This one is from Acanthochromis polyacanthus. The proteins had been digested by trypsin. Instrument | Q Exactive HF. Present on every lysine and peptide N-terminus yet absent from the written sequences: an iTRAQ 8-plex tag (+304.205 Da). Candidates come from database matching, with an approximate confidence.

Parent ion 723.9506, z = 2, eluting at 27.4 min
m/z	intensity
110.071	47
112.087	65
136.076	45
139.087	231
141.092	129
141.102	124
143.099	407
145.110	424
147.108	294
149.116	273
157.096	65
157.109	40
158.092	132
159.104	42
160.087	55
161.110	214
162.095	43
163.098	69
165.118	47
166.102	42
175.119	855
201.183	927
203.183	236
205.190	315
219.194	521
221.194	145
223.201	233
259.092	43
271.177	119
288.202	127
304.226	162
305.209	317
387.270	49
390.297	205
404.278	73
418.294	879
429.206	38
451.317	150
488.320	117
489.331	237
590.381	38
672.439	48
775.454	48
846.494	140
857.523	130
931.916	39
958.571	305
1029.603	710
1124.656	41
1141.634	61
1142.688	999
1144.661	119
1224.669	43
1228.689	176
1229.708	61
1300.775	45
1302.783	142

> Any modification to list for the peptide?
No modifications to list.

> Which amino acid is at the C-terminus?
That is arginine (R).

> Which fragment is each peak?
* 175.119 = y1
* 288.202 = y2
* 387.270 = y3
* 488.320 = y4
* 672.439 = y6
* 857.523 = y8
* 958.571 = y9
* 1029.603 = y10
* 418.294 = b1
* 489.331 = b2
* 590.381 = b3
* 775.454 = b5
* 846.494 = b6
* 157.109 = y1-H2O
* 158.092 = y1-NH3
* 271.177 = y2-NH3
* 1142.688 = b9-NH3
* 390.297 = a1
* 112.087 = R-NH3 immonium
* 305.209 = cleaved tag

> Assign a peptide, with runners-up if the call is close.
{"LATNAAITVLR": 0.99}

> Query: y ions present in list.
y1, y2, y3, y4, y6, y8, y9 and y10.